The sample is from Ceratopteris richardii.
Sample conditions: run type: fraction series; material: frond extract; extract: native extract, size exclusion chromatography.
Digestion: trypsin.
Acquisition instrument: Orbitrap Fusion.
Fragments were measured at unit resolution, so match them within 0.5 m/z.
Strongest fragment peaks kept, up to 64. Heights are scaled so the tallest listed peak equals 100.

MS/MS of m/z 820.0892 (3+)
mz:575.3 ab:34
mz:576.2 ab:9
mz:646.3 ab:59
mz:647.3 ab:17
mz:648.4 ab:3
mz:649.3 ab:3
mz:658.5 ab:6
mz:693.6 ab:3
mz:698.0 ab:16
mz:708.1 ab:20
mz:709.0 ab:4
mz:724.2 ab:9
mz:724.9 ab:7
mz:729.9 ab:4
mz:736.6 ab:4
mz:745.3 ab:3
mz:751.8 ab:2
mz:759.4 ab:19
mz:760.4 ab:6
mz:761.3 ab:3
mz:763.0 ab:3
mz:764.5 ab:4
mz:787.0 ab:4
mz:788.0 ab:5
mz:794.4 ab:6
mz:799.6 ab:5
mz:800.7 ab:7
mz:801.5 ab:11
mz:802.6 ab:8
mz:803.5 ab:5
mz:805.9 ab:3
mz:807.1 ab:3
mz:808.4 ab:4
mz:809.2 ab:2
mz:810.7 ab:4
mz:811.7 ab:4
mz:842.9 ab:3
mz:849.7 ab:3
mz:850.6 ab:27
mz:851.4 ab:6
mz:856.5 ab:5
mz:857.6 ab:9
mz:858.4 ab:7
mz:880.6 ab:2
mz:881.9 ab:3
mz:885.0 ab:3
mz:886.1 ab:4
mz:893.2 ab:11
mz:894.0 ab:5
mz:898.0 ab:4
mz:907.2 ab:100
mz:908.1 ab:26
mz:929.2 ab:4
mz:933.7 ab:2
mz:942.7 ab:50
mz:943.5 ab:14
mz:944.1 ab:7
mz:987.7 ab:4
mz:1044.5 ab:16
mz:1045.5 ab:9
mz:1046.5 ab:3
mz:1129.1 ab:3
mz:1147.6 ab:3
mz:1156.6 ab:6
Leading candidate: VERPLYEIEWVGEVLAPDSEK
Estimated probability: 99%
PTMs: none
Calculated monoisotopic mass: 2457.2428 Da
Backbone bonds with an ion: 6 of 20
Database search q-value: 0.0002
Protein: Chalcone synthase (KP509_37G055400, A0A8T2QAC5)
Neutral mass: 2457.246 Da
Order not fixed by the main ion series: V1-I8, E9-V11, G12-V14, P17-E20
Peak labels:
m/z 575.3: y5
m/z 576.2: y5 13C
m/z 646.3: y6
m/z 647.3: y6 13C
m/z 708.1: b11^2
m/z 729.9: y13^2
m/z 759.4: y7
m/z 760.4: y7 13C
m/z 850.6: b14^2
m/z 907.2: b15^2
m/z 942.7: b16^2
m/z 1044.5: y10
m/z 1045.5: y10 13C
m/z 1156.6: b20^2